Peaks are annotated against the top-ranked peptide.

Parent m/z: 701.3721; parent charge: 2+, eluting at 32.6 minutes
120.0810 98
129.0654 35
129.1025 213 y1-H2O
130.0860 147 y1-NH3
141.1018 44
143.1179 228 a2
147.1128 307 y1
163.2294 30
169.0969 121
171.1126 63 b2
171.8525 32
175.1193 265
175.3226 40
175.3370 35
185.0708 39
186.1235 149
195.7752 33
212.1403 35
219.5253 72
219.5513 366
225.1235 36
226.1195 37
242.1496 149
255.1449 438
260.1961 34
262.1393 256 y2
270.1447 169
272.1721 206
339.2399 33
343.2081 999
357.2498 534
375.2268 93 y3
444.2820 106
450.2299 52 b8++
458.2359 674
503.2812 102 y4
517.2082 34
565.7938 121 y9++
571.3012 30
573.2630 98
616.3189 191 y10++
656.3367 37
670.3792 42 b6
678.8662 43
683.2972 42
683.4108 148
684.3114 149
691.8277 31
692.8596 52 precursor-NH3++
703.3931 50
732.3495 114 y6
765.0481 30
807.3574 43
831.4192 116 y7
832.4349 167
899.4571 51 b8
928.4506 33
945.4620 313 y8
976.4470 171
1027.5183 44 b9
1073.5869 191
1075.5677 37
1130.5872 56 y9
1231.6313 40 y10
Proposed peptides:
- GITK[+57.0215]NVNDQIDK 0.90
Calculated mass: 1400.7260 Da
Bonds covered: 9 of 11
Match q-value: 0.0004
Stretches of unproven order: G1-I2, N7-D8

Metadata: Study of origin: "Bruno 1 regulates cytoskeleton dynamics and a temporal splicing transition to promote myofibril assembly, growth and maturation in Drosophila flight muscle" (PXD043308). Sample: Drosophila melanogaster. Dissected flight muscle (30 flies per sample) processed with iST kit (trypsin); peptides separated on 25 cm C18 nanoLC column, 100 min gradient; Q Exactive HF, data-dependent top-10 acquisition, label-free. Protease used: trypsin. Peptides were fragmented with HCD and the spectra were recorded on Q Exactive HF.